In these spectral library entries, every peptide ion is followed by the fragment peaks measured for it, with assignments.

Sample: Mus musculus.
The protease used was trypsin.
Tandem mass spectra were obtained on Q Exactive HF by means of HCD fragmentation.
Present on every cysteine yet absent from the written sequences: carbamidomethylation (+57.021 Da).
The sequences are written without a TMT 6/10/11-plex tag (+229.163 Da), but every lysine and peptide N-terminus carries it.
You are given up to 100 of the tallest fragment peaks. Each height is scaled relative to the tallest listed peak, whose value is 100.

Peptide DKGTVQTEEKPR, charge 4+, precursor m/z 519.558
    101.071 17 [imm Q]
    102.055 9 [imm E]
    110.072 97
    112.087 9 [imm R-NH3]
    115.087 4
    116.071 5
    136.076 6
    140.082 6
    158.092 9 [y1-NH3+]
    173.150 6
    175.119 34 [y1+]
    175.156 5
    181.108 6
    186.153 6
    188.160 7
    207.767 10
    209.103 14
    212.139 6
    221.103 9
    230.170 98 [tag ion]
    248.181 5
    249.098 5
    255.145 16 [y2-NH3+]
    272.171 21 [y2+]
    292.665 8
    299.061 5
    301.883 8
    313.243 4
    315.218 9 [y3++]
    316.206 5
    330.270 5
    337.734 4
    345.197 17 [b1+]
    359.212 10
    376.275 37
    379.739 16 [y4++]
    408.752 5
    416.768 13
    421.760 5 [b4-H2O++]
    430.250 8
    430.765 23 [b4++]
    455.318 7
    466.301 11
    473.328 100
    480.299 17 [b5++]
    484.747 3
    487.271 62
    487.307 6
    488.812 5
    507.258 5
    530.332 5
    533.277 4
    544.329 26 [b6++]
    544.365 20
    577.678 6 [y11+++]
    584.324 5
    585.848 6 [b7-H2O++]
    592.686 4
    594.853 5 [b7++]
    602.019 6 [b10+++]
    604.351 9
    612.403 4 [y3-NH3+]
    616.018 4
    616.351 8
    634.028 5
    634.357 7
    639.697 5
    640.031 34
    641.034 36
    642.357 5
    645.376 4
    659.374 9 [b8++]
    681.423 4
    700.889 4
    717.397 4
    719.393 16
    723.895 7 [b9++]
    735.391 4
    747.387 20
    748.390 22
    758.472 4 [y4+]
    764.413 9
    765.417 10
    766.372 9
    787.450 4
    787.949 5
    847.451 8
    848.454 12
    872.474 4
    872.973 5
    875.444 34
    876.448 44
    879.980 6
    880.981 14
    881.417 4
    883.426 3
    883.990 11
    887.514 4 [y5+]
    988.560 9 [y6+]
    1116.621 6 [y7+]
Conf.: confident

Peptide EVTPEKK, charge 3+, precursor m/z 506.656
    100.097 4
    102.055 3 [imm E]
    110.072 8
    120.081 2
    134.076 2
    136.076 7
    155.126 5
    156.123 4
    157.133 3
    158.130 2
    158.136 4
    173.150 8
    175.119 5
    175.156 5
    176.160 7
    186.153 8
    188.160 8
    201.087 2
    201.123 3
    204.097 3
    205.094 3
    221.160 3
    229.167 3
    230.170 100 [tag ion]
    248.181 4
    301.886 9
    313.243 2
    322.202 3
    330.270 2
    331.217 11 [a1+]
    334.192 2
    348.195 2
    349.192 2
    358.228 2
    359.212 29 [b1+]
    367.270 6 [y2++]
    376.276 35 [y1+]
    377.279 37
    386.260 2
    426.247 4
    430.286 8 [a2+]
    433.298 3
    437.281 2
    458.281 19 [b2+]
    479.817 2
    480.318 17 [y4++]
    488.311 51
    489.360 4
    491.979 2
    504.334 3
    508.829 2
    515.304 4
    515.339 2
    530.843 8 [y5++]
    531.334 3 [a3+]
    541.317 2 [b3-H2O+]
    559.329 20 [b3+]
    560.358 2
    571.845 3 [b6++]
    576.408 3
    578.418 4
    580.376 5 [y6++]
    580.849 4
    586.339 2
    618.401 2
    644.898 5
    649.398 2
    651.392 2
    652.389 4
    659.402 2
    659.908 3
    672.407 2
    673.409 4
    680.417 7
    680.916 22
    682.420 30
    730.466 3
    733.534 2 [y2+]
    785.425 5 [b5+]
    787.487 2
    801.502 4
    802.453 3
    802.503 12
    804.511 12
    854.461 3
    856.469 3
    862.575 2 [y3+]
    903.550 5
    905.559 3
    959.628 10 [y4+]
    1002.618 3
    1004.629 2
    1005.627 2
    1131.662 2
    1134.670 2
    1191.689 2
    1201.699 6
    1203.697 11
    1207.719 8
    1209.713 12
Conf.: confident

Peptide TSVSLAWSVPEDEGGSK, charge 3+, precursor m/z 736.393
    101.611 2
    102.055 4 [imm E]
    110.072 3
    116.389 2
    120.081 2
    124.087 4
    132.081 5
    136.076 2
    159.092 64 [imm W]
    159.113 2
    173.150 3
    175.119 2
    176.160 2
    186.153 2
    187.087 5
    188.160 2
    199.108 26 [int. PE-CO]
    201.123 2 [int. SL]
    208.135 2
    210.087 3
    217.082 2 [int. ED-CO]
    227.066 2 [int. ED-H2O]
    227.103 20 [int. PE]
    230.170 40 [tag ion]
    239.081 2
    245.077 4 [int. ED]
    248.181 2
    256.108 5
    258.124 3 [int. AW]
    270.145 2
    293.673 2
    301.884 2
    303.223 2 [a1+]
    313.244 2
    331.218 8 [b1+]
    342.129 23 [int. PED]
    350.215 7
    359.221 2
    376.276 28 [y1+]
    394.739 3
    418.250 13 [b2+]
    443.177 4
    445.297 2 [y2-H2O+]
    463.308 16 [y2+]
    470.758 2
    471.172 6 [int. PEDE]
    471.259 2
    487.779 3
    489.324 8 [a3+]
    489.358 2
    499.308 4 [b3-H2O+]
    515.256 3 [y8-H2O++]
    517.318 23 [b3+]
    520.329 22 [y3+]
    524.261 11 [y8++]
    559.340 2 [y4-H2O+]
    576.355 4 [a4+]
    577.351 59 [y4+]
    586.340 24 [b4-H2O+]
    603.345 2
    604.350 62 [b4+]
    671.429 3
    688.383 9 [y5-H2O+]
    689.440 14 [a5+]
    699.424 16 [b5-H2O+]
    704.908 2
    706.394 31 [y5+]
    717.434 72 [b5+]
    733.417 2
    760.477 6 [a6+]
    770.461 2 [b6-H2O+]
    787.465 2
    788.471 100 [b6+]
    803.409 2 [y6-H2O+]
    818.353 2
    821.420 37 [y6+]
    845.493 5
    857.493 2
    892.401 2
    893.398 2
    904.529 2
    914.514 60
    926.514 2
    930.563 2
    932.452 7 [y7-H2O+]
    932.525 5
    946.556 5 [a7+]
    950.463 15 [y7+]
    960.447 2
    974.551 12 [b7+]
    1011.495 2
    1029.504 5 [y8-H2O+]
    1033.588 3 [a8+]
    1043.572 37 [b8-H2O+]
    1046.512 2
    1047.515 81 [y8+]
    1061.583 13 [b8+]
    1142.641 4 [b9-H2O+]
    1146.585 2 [y9+]
    1233.616 2 [y10+]
Conf.: confident

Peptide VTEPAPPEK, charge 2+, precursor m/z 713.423
    110.072 2
    141.102 2 [int. PA-CO]
    169.097 4 [int. PA]
    173.150 3
    175.156 2
    176.160 3
    186.153 3
    188.160 3
    195.113 1 [int. PP]
    229.167 2
    230.170 54 [tag ion]
    231.098 2 [int. TE]
    248.180 1
    301.244 20 [a1+]
    301.689 1
    301.888 3
    324.155 4 [int. PPE]
    328.150 1 [int. TEP]
    329.239 25 [b1+]
    342.166 3
    350.216 6 [y4++]
    376.276 20 [y1+]
    386.260 4
    386.296 2
    402.291 3 [a2+]
    412.276 3 [b2-H2O+]
    430.286 17 [b2+]
    470.261 2
    487.308 3 [y2-H2O+]
    505.318 3 [y2+]
    515.303 3
    527.281 1
    531.334 15 [a3+]
    541.298 3
    541.319 4 [b3-H2O+]
    542.297 6
    544.308 5
    559.329 30 [b3+]
    602.371 21 [y3+]
    656.382 10 [b4+]
    681.414 3 [y4-H2O+]
    698.422 2
    699.424 100 [y4+]
    704.417 1 [p-H2O++]
    709.412 1 [b5-H2O+]
    710.389 1
    727.419 18 [b5+]
    770.461 6 [y5+]
    780.481 1
    824.471 1 [b6+]
    867.514 19 [y6+]
    978.545 3 [y7-H2O+]
    996.558 2 [y7+]
    1050.568 2 [b8+]
    1097.604 5 [y8+]
    1196.670 1
    1267.711 2
    1268.712 4
    1270.719 5
Conf.: confident

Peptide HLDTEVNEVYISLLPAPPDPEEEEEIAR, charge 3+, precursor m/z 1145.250
    102.055 3 [imm E]
    110.072 3 [imm H]
    112.087 2 [imm R-NH3]
    116.071 2
    120.081 3
    122.388 2
    136.076 26 [imm Y]
    141.102 4 [int. PA-CO]
    158.092 3 [y1-NH3+]
    169.097 7 [int. PA]
    175.119 17 [y1+]
    183.113 2 [int. IS-H2O]
    185.092 3 [int. PD-CO]
    199.108 2 [int. PE-CO]
    201.123 6 [int. IS]
    213.087 5 [int. PD]
    214.119 3 [int. VN]
    216.098 3 [int. NE-CO]
    226.082 7 [int. NE-H2O]
    227.103 5 [int. PE]
    229.129 2 [y2-NH3+]
    230.170 22 [tag ion]
    235.144 2 [int. VY-CO]
    244.093 14 [int. NE]
    245.077 3
    246.156 2 [y2+]
    248.181 3
    249.160 6
    259.092 4 [int. EE]
    263.139 2 [int. VY]
    288.203 2
    301.881 5
    301.892 3
    310.139 13 [int. PPD]
    325.150 3 [int. EVN-H2O]
    343.161 11 [int. EVN]
    343.254 2
    346.176 11 [int. YIS-H2O]
    356.145 4 [int. PEE]
    359.240 6 [y3+]
    364.186 2 [int. YIS]
    367.229 8 [b1+]
    376.275 10
    399.221 2
    404.213 3 [b5-H2O++]
    413.219 16 [b5++]
    448.755 3
    462.753 15 [b6++]
    480.313 6 [b2+]
    485.188 2 [int. PEEE]
    488.282 7 [y4+]
    519.774 32 [b7++]
    536.235 2 [int. PPDPE]
    551.257 5 [y9++]
    570.299 9
    575.290 5 [b8-H2O++]
    575.785 4 [b8-NH3++]
    576.284 5 [b8-NH3++ M+1]
    584.296 100 [b8++]
    595.340 15 [b3+]
    611.319 4
    617.325 6 [y5+]
    619.833 4
    625.317 3 [b9-NH3++]
    633.830 18 [b9++]
    657.797 2
    692.312 4
    696.388 5 [b4+]
    705.823 19 [y12++]
    715.361 2 [b10++]
    715.862 3 [b10++ M+1]
    743.274 5 [int. PEEEEE]
    746.368 7 [y6+]
    781.425 6
    797.437 3 [a5+]
    805.396 2
    807.419 2 [b5-H2O+]
    825.430 30 [b5+]
    875.411 7 [y7+]
    896.504 3 [a6+]
    906.489 2 [b6-H2O+]
    924.498 32 [b6+]
    1038.541 11 [b7+]
    1052.405 3
    1084.487 3 [y9-NH3+]
    1101.506 94 [y9+]
    1127.606 5
    1139.591 4 [a8+]
    1165.490 2
    1167.585 28 [b8+]
    1216.529 3 [y10+]
    1239.661 2
    1266.652 21 [b9+]
    1313.585 4 [y11+]
    1410.638 12 [y12+]
    1429.717 5 [b10+]
    1578.729 22 [y14+]
    1579.731 26 [y14+ M+1]
    1612.825 2
    1692.816 2
Conf.: confident

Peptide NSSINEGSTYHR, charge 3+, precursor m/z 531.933
    102.055 15 [imm E]
    110.072 34 [imm H]
    112.087 4 [imm R-NH3]
    115.087 2
    116.071 4
    120.081 2
    136.076 10 [imm Y]
    138.066 2
    139.050 2
    155.093 5
    156.077 4
    156.593 2 [y2++]
    158.092 7 [y1-NH3+]
    161.092 2
    169.061 2
    171.076 3
    173.128 3
    175.119 45 [y1+]
    175.123 2
    176.160 2
    185.056 2
    188.160 2
    199.071 2
    207.894 6
    207.900 7
    216.098 5 [int. NE-CO]
    226.082 6 [int. NE-H2O]
    227.066 2
    227.634 3
    228.098 2
    228.126 2
    230.170 18 [tag ion]
    233.118 2
    236.640 2
    237.123 3
    241.631 7
    244.093 7 [int. NE]
    245.645 4
    248.181 5
    250.144 3
    252.145 9
    273.134 4 [int. YH-CO]
    277.140 3
    278.125 3
    279.642 2 [y4-H2O++]
    288.648 3 [y4++]
    295.151 14 [y2-NH3+]
    301.129 6 [int. YH]
    301.882 8
    312.167 2
    312.177 18 [y2+]
    316.218 3 [a1+]
    340.150 2
    344.213 18 [b1+]
    376.275 2
    403.250 10 [a2+]
    413.234 8 [b2-H2O+]
    431.245 36 [b2+]
    458.214 4 [y3-NH3+]
    472.271 2
    475.241 17 [y3+]
    488.267 6
    489.280 2
    490.282 26 [a3+]
    500.227 2
    500.266 25 [b3-H2O+]
    510.287 4
    517.274 4
    518.235 2
    518.277 100 [b3+]
    523.313 2
    535.303 2
    546.231 2
    559.261 2 [y4-NH3+]
    576.288 15 [y4+]
    601.350 2
    603.366 17 [a4+]
    613.350 5 [b4-H2O+]
    627.299 3
    631.361 22 [b4+]
    645.310 2 [y5-H2O+]
    646.293 2 [y5-NH3+]
    663.321 19 [y5+]
    702.331 4 [y6-H2O+]
    703.316 4 [y6-NH3+]
    707.405 2
    720.342 32 [y6+]
    730.324 2
    735.400 2
    745.404 18 [b5+]
    792.418 2
    831.372 8 [y7-H2O+]
    849.383 9 [y7+]
    886.446 2
    905.492 2
    914.438 3 [b7-NH3+]
    928.388 2
    946.399 5 [y8-NH3+]
    963.428 10 [y8+]
    974.395 3
Conf.: confident